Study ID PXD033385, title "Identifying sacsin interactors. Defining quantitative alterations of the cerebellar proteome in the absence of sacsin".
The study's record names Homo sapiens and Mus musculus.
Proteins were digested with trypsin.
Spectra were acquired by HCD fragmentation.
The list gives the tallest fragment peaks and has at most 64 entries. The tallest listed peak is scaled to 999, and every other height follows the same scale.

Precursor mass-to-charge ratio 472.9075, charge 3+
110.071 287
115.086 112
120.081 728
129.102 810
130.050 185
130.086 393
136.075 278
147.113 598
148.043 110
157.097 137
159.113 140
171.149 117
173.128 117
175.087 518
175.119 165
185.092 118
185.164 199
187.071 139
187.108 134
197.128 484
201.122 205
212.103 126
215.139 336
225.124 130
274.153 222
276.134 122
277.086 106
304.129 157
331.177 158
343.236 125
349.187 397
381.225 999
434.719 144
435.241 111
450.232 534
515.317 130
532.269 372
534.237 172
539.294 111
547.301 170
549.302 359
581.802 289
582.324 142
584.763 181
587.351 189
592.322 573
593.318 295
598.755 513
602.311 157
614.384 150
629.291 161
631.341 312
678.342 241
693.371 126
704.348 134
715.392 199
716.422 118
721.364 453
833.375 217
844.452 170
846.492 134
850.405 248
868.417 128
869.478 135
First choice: ELRPNEEVTW(ox)K (strong)
Modified residues: oxidation on W10 | Monoisotopic mass: 1415.7045 Da | Mass error: -2.7 ppm | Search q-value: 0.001 | Source protein: NADH dehydrogenase [ubiquinone] 1 beta subcomplex subunit 1 (Ndufb1, P0DN34) | Protein positions: 47-57 | Organism: Mus musculus | Neutral mass: 1415.701 Da | Residues whose order the peaks leave open: E1-E6
Assignments:
y1-18	129.10
y1-17	130.09
y1	147.11
a2	215.14
b2-18	225.12
y2-18	331.18
y2	349.19
b3-18	381.23
b7^2	434.72
y3	450.23
y4-17	532.27
y4	549.30
b5-18	592.32
y5	678.34
b6-18	721.36
b7-18	850.41
b7	868.42